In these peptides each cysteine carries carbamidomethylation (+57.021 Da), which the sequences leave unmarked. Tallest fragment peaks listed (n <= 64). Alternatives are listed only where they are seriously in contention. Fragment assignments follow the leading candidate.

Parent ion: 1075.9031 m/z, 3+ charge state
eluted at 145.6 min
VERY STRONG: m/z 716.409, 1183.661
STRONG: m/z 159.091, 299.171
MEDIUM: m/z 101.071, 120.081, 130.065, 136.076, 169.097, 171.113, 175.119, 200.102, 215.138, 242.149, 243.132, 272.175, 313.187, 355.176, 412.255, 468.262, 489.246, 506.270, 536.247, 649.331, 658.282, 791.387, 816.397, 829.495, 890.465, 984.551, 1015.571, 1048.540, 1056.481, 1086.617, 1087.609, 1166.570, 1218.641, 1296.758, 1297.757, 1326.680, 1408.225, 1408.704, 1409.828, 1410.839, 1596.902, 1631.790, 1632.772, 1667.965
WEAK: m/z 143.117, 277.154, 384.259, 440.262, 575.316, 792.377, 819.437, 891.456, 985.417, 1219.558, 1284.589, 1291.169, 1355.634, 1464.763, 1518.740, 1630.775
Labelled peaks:
175.119,y1
506.270,y4
716.409,y6
829.495,y7
1015.571,y8
1086.617,y9
1183.661,y10
1409.828,y12
171.113,b2
299.171,b3
412.255,b4
575.316,b5
1630.775,b16
489.246,y4-17
143.117,a2
384.259,a4
169.097,internal PA
200.102,internal AQ
242.149,internal QL
277.154,internal LY
313.187,internal AQL
355.176,internal PAW
468.262,internal LPAW
101.071,imm. Q
120.081,imm. F
136.076,imm. Y
159.091,imm. W
1410.839,y12 iso1
1631.790,b16 iso1
Putative peptide: VAQLYADLDGGFTHAAWLLPAWLPLPSFR (prob. 0.99)
PTMs: none | Molecular formula: C156H225N37O38 | Matched intensity: 67% | Bond coverage: 13 of 28 | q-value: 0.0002 | Taxon: Mus musculus | Neutral mass: 3224.687 Da | Order not shown by the fragments: V1-A2, A6-A16, P24-L25, P26-F28

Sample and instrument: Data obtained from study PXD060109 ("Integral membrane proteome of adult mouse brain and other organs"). organism=Mus musculus. Experimental condition: genotype: wild type; material: intestine; extract: integral membrane fraction (carbonate-extracted); time: adult. Protein cleavage by trypsin.